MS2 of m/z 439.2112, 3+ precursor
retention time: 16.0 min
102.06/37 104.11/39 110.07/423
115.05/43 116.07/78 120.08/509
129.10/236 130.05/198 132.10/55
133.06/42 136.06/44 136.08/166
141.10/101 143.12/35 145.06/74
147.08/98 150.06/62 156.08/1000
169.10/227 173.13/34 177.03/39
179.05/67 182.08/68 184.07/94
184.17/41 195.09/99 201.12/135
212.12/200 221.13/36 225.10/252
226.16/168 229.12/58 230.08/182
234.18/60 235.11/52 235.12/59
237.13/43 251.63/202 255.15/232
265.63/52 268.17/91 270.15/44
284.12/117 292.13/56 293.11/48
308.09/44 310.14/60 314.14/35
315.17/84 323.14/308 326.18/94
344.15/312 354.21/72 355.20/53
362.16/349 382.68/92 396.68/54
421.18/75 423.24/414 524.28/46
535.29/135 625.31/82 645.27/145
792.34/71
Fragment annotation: 156.08 y1; 255.15 y2; 326.18 y3; 423.24 y4; 212.12 y4²⁺; 524.28 y5; 225.10 b2; 362.16 b3; 265.63 b5²⁺; 645.27 b6; 323.14 b6²⁺; 792.34 b7; 396.68 b7²⁺; 237.13 y2-H2O; 344.15 b3-H2O; 314.14 b6-H2O²⁺; 141.10 internal PA-CO; 169.10 internal PA; 235.12 internal HP; 268.17 internal PAV; 270.15 internal TPA; 284.12 internal PAD; 421.18 internal HPAD; 110.07 Imm-H; 120.08 Imm-F
Top hit: SHHPADFTPAVH
Est. probability: 0.99
Alternatives: none
Modified residues: none; Share of listed intensity explained: 62%; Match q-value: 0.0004; Measured neutral mass: 1314.612 Da

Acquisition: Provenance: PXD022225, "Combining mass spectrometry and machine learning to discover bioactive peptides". Sample organism: Mus musculus. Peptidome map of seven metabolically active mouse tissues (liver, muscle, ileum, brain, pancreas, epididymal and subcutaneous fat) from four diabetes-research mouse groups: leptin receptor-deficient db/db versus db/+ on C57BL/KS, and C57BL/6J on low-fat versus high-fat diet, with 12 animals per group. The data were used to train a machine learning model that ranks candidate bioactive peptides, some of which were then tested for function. No enzymatic digestion preceded the measurement of these peptides. Fragmentation | HCD.